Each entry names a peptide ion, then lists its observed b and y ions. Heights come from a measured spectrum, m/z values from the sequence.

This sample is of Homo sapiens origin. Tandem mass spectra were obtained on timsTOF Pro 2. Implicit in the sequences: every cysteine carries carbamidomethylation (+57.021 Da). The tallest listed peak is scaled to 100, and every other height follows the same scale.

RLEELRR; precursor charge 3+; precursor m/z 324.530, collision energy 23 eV
peak 222.656 100 <y3++>
peak 702.389 70 <y5>
peak 270.192 69 <b2>
peak 351.698 69 <y5++>
peak 399.235 54 <b3>
peak 528.278 51 <b4>
peak 444.304 43 <y3>
peak 641.362 41 <b5>
peak 408.240 15 <y6++>
peak 573.347 14 <y4>

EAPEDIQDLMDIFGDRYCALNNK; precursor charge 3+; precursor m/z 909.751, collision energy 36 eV
peak 1210.563 100 <y10>
peak 655.293 96 <b6>
peak 1093.522 91 <y18++>
peak 577.275 85 <y9++>
peak 793.375 84 <y13++>
peak 1142.503 78 <b10>
peak 1036.980 76 <y17++>
peak 858.895 67 <y14++>
peak 735.862 64 <y12++>
peak 519.761 61 <y8++>
peak 783.352 54 <b7>
peak 1151.036 54 <y19++>
peak 972.951 52 <y16++>
peak 1264.083 43 <y21++>
peak 542.209 36 <b5>
peak 679.320 31 <y11++>
peak 1257.530 31 <b11>
peak 915.437 30 <y15++>
peak 605.785 16 <y10++>
peak 1215.557 15 <y20++>

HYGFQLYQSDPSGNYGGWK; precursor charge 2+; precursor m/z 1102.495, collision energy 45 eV
peak 909.425 100 <b7>
peak 1458.628 82 <y13>
peak 301.130 75 <b2>
peak 610.298 75 <y5>
peak 965.448 58 <y9>
peak 1167.506 58 <y11>
peak 1037.484 53 <b8>
peak 447.235 42 <y4>
peak 746.362 39 <b6>
peak 724.341 19 <y6>
peak 1239.543 19 <b10>
peak 390.214 18 <y3>

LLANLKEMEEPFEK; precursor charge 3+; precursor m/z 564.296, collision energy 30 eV
peak 583.774 100 <y9++>
peak 640.316 47 <y10++>
peak 520.277 39 <y4>
peak 423.224 34 <y3>
peak 697.337 34 <y11++>
peak 276.155 34 <y2>
peak 778.362 33 <y6>
peak 732.856 22 <y12++>
peak 649.319 18 <y5>
peak 782.477 17 <b7>
peak 227.175 16 <b2>
peak 909.402 16 <y7>
peak 1464.704 16 <y12>
peak 1038.445 15 <y8>
peak 789.398 14 <y13++>
peak 1166.540 7 <y9>

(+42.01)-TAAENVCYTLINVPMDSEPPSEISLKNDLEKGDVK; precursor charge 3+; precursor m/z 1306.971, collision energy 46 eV
peak 286.140 100 <b3>
peak 951.388 97 <b8>
peak 1278.604 87 <b11>
peak 1100.553 49 <y20++>
peak 1043.039 41 <y19++>
peak 1321.155 36 <y24++>
peak 1214.599 33 <y22++>
peak 1491.715 23 <b13>
peak 628.294 16 <b6>

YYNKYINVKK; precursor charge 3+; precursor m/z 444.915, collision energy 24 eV
peak 585.338 100 <y9++>
peak 275.208 54 <y2>
peak 601.403 48 <y5>
peak 446.784 45 <y7++>
peak 569.272 40 <b4>
peak 845.419 36 <b6>
peak 764.466 31 <y6>
peak 503.806 29 <y8++>
peak 488.319 23 <y4>
peak 732.335 21 <b5>
peak 374.276 20 <y3>

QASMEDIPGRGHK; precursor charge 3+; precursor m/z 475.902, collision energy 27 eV
peak 341.193 100 <y3>
peak 382.730 94 <y7++>
peak 504.765 44 <y9++>
peak 554.316 36 <y5>
peak 640.296 32 <b12++>
peak 1142.526 31 <b11>
peak 326.188 29 <y6++>
peak 651.369 13 <y6>

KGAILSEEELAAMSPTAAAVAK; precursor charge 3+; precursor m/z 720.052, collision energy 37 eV
peak 957.489 100 <b9>
peak 535.790 77 <b10++>
peak 728.430 66 <y8>
peak 571.309 61 <b11++>
peak 815.462 61 <y9>
peak 364.719 59 <y8++>
peak 479.248 56 <b9++>
peak 370.245 46 <b4>
peak 730.377 46 <y15++>
peak 408.235 43 <y9++>
peak 1070.573 39 <b10>
peak 414.727 39 <b8++>
peak 631.377 37 <y7>
peak 699.404 34 <b7>
peak 946.503 34 <y10>
peak 459.293 34 <y5>
peak 1017.540 32 <y11>
peak 1088.577 30 <y12>
peak 388.255 28 <y4>
peak 606.827 25 <b12++>
peak 828.446 21 <b8>
peak 570.361 19 <b6>
peak 1212.647 19 <b12>
peak 1141.610 18 <b11>
peak 317.218 11 <y3>
peak 530.330 9 <y6>
peak 483.329 8 <b5>

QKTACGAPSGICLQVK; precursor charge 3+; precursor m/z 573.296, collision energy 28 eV
peak 647.354 100 <y5>
peak 717.335 62 <b7>
peak 501.276 54 <y9++>
peak 760.439 50 <y6>
peak 257.161 47 <b2>
peak 487.324 30 <y4>
peak 904.492 27 <y8>
peak 817.460 25 <y7>
peak 246.181 23 <y2>
peak 536.795 23 <y10++>
peak 1360.671 23 <y13>
peak 1001.545 21 <y9>

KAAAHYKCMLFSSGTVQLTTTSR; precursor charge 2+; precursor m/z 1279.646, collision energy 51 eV
peak 565.294 100 <y5>
peak 806.437 92 <y7>
peak 678.378 77 <y6>
peak 905.505 69 <y8>
peak 1150.606 59 <y11>

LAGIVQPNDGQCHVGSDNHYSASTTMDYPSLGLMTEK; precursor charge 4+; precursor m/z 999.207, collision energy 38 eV
peak 1510.151 100 <b28++>
peak 488.263 69 <y9++>
peak 1253.594 69 <b12>
peak 678.349 67 <y6>
peak 908.484 67 <b9>
peak 791.433 65 <y7>
peak 1181.022 64 <y21++>
peak 1485.696 64 <y13>
peak 975.518 63 <y9>
peak 377.203 60 <y3>
peak 1000.456 60 <b19++>
peak 582.361 48 <b6>
peak 1428.619 37 <b27++>
peak 1161.022 36 <b22++>
peak 454.302 35 <b5>
peak 569.794 31 <y10++>
peak 355.234 30 <b4>
peak 1125.503 30 <b21++>
peak 508.244 29 <y4>
peak 878.465 28 <y8>
peak 745.364 27 <b14++>
peak 1253.608 16 <y11>
peak 1384.649 16 <y12>
peak 1255.062 13 <b24++>
peak 1138.581 12 <y10>

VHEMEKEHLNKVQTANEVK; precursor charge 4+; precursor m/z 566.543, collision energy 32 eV
peak 510.732 100 <b8++>
peak 237.135 45 <b2>
peak 626.260 44 <b5>
peak 366.177 30 <b3>
peak 560.304 18 <y5>
peak 489.267 13 <y4>
peak 888.479 8 <y8>
peak 1130.616 8 <y10>

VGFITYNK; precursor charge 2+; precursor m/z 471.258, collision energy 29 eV
peak 638.351 100 <y5>
peak 424.219 68 <y3>
peak 842.441 60 <y7>
peak 261.156 52 <y2>
peak 525.267 49 <y4>
peak 785.419 28 <y6>